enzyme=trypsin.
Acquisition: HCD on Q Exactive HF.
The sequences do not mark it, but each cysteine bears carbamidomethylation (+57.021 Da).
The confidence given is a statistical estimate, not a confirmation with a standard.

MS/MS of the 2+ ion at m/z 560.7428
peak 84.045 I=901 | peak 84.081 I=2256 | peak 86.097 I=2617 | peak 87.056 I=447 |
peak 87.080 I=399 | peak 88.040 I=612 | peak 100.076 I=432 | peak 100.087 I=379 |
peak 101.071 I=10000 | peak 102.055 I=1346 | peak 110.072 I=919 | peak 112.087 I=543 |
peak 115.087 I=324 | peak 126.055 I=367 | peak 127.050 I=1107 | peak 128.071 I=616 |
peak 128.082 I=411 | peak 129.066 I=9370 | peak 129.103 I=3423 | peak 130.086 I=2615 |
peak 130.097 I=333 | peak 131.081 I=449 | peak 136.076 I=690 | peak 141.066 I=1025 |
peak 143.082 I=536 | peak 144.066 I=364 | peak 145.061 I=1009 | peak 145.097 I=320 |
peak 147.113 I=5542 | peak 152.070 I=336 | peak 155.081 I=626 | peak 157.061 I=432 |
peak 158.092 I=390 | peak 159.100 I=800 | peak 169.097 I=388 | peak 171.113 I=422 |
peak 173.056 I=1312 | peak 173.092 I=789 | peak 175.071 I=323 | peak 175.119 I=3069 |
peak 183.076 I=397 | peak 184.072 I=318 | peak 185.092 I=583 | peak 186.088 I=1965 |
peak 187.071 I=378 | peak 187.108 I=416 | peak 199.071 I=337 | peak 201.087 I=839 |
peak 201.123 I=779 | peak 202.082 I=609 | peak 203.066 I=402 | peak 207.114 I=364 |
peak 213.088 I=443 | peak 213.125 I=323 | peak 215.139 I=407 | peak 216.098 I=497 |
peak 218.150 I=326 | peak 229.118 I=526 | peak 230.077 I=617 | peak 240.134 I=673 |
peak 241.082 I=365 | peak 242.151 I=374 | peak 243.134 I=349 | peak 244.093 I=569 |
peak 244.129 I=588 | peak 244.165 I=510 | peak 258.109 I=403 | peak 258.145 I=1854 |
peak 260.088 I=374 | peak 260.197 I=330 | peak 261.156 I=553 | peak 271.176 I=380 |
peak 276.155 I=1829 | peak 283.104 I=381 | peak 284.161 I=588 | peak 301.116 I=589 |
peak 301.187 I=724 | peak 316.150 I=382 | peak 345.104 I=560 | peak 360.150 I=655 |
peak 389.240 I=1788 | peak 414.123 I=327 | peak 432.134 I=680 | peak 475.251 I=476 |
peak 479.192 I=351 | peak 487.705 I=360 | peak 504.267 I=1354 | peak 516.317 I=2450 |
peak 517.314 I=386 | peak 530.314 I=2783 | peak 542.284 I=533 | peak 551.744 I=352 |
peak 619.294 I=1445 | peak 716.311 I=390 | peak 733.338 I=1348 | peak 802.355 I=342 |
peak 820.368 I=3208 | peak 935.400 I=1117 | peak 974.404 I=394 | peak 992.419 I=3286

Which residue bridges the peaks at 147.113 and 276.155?
Observed 129.042, residue mass 129.043, matched to glutamate (E).

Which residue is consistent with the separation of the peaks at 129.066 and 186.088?
With a residue mass of 57.021, glycine (G) matches the gap of 57.022.

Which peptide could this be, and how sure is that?
GAGDSNDDLEK (0.99)

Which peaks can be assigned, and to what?
y1 147.11
y2 276.16
y3 389.24
y4 504.27
y5 619.29
y6 733.34
y7 820.37
y8 935.40
y9 992.42
b2 129.07
b3 186.09
b4 301.12
y1-H2O 129.10
y1-NH3 130.09
y2-H2O 258.15
y6-NH3 716.31
y7-H2O 802.36
y9-H2O 974.40
y9-H2O 2+ 487.71
b4-H2O 283.10
a2 101.07
a3 158.09
internal GD-CO 145.06
internal GD 173.06
internal DS-CO 175.07
internal SN-H2O 184.07
internal DL-CO 201.12
internal SN 202.08
internal DS 203.07
internal LE-CO 215.14
internal DL 229.12
internal ND 230.08
internal LE 243.13
internal AGD 244.09
internal GDS 260.09
internal NDD 345.10
internal DSND 432.13
imm E-H2O 84.05
imm K-NH3 84.08
imm L/I 86.10
imm N 87.06
imm D 88.04
imm E 102.06

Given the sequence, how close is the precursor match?
Theory gives m/z 560.7413; the error is then +2.7 ppm.

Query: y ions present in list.
y1, y2, y3, y4, y5, y6, y7, y8 and y9.